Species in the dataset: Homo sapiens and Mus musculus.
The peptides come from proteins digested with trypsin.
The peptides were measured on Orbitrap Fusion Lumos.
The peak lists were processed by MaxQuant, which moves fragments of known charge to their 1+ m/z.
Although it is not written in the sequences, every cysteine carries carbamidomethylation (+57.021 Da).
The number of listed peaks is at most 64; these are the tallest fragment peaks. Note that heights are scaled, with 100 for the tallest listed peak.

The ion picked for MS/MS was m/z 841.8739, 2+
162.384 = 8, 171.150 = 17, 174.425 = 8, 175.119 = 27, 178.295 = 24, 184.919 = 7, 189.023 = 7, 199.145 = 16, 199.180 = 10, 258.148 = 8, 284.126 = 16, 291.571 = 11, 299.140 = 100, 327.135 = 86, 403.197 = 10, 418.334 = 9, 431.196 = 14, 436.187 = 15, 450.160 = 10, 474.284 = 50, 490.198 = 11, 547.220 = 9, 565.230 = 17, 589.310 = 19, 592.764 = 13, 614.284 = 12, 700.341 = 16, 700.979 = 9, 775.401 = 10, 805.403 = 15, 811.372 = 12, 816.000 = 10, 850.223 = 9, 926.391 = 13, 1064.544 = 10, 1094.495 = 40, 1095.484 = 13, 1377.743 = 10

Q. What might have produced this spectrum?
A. {"YYYVPADFVECEK": 0.99}

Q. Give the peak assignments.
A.
436.187  y3
565.230  y4
811.372  y6
926.391  y7
1094.495  y9
327.135  b2
490.198  b3
258.148  y2-H2O
547.220  y4-H2O
299.140  a2
284.126  PAD internal
431.196  PADF internal

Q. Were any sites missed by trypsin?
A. None present.